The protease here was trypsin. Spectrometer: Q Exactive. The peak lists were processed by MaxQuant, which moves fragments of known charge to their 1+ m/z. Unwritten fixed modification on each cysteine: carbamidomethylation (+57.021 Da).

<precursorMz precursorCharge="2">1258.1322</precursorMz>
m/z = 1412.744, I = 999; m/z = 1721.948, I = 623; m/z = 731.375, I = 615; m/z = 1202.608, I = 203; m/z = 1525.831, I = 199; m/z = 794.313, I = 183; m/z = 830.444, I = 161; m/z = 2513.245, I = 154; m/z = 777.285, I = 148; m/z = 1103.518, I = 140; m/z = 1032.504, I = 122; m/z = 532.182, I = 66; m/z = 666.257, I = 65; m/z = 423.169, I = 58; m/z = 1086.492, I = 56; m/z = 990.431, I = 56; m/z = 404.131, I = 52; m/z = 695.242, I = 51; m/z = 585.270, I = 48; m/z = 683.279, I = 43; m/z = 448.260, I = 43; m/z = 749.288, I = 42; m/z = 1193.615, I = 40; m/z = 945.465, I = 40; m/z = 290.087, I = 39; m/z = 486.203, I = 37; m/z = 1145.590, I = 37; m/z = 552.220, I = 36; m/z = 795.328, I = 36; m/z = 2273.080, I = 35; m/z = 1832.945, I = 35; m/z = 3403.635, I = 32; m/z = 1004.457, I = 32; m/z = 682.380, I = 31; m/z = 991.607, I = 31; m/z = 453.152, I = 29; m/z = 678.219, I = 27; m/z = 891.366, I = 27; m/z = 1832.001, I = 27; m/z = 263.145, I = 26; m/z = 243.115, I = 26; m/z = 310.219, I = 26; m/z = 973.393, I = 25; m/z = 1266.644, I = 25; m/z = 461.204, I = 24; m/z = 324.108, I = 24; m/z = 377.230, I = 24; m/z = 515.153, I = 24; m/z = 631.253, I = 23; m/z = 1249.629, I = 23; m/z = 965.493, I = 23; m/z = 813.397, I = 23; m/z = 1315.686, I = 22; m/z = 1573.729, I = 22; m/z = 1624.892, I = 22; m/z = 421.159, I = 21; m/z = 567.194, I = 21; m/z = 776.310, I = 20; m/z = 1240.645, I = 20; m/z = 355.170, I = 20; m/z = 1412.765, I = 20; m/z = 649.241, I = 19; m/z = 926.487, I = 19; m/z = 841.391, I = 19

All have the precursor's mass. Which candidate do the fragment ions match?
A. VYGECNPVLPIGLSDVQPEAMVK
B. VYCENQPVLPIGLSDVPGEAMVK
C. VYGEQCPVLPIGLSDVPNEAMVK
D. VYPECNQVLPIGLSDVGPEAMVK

Choice B, VYCENQPVLPIGLSDVPGEAMVK. Matches (b and y ions) = 2 for A, 18 for B, 2 for C and 14 for D.

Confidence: 0.99
Peak identities: 423.169 -> b3, 448.260 -> y4, 486.203 -> int PGEAM, 532.182 -> int CENQ, 585.270 -> int PGEAMV, 666.257 -> b5, 731.375 -> y7, 776.310 -> b6-H2O, 777.285 -> b6-NH3, 794.313 -> b6, 830.444 -> y8, 891.366 -> b7, 945.465 -> y9, 990.431 -> b8, 1032.504 -> y10, 1086.492 -> b9-NH3, 1103.518 -> b9, 1145.590 -> y11, 1202.608 -> y12, 1249.629 -> precursor-NH3++, 1315.686 -> y13, 1412.744 -> y14, 1525.831 -> y15, 1624.892 -> y16, 1721.948 -> y17, 1832.001 -> y18-H2O